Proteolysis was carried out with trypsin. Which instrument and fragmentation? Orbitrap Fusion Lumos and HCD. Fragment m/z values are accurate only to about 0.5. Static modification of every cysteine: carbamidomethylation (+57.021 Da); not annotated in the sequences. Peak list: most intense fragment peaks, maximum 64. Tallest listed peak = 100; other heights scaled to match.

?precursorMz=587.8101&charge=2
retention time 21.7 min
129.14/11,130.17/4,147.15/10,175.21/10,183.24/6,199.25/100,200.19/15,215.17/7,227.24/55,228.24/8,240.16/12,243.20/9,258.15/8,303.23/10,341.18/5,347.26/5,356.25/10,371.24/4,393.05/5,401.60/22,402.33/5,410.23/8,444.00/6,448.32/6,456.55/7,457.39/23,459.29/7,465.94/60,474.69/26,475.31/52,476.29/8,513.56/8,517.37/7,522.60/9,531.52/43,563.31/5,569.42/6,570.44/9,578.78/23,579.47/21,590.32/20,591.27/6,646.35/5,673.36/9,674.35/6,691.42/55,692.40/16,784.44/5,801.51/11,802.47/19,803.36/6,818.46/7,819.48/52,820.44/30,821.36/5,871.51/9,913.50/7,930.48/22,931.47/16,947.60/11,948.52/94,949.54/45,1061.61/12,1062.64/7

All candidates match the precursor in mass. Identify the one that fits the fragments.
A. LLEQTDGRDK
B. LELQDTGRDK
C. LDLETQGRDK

Option A.

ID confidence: 99%
Marked peaks:
ion	m/z
y1-H2O	129.14
y1	147.15
a2	199.25
b2	227.24
b3	356.25
y7++	410.23
b8++ or y4-H2O	457.39
y8-H2O++	465.94
y4	475.31
y4 13C	476.29
y9++	531.52
precursor-H2O++	578.78
y5	590.32
y5 13C	591.27
y6-H2O	673.36
y6	691.42
y6 13C	692.40
y7-H2O	801.51
y7-NH3	802.47
y7-NH3 13C	803.36
y7	819.48
y7 13C	820.44
b8	913.50
y8-H2O	930.48
y8	948.52
y8 13C	949.54
y9	1061.61
y9 13C	1062.64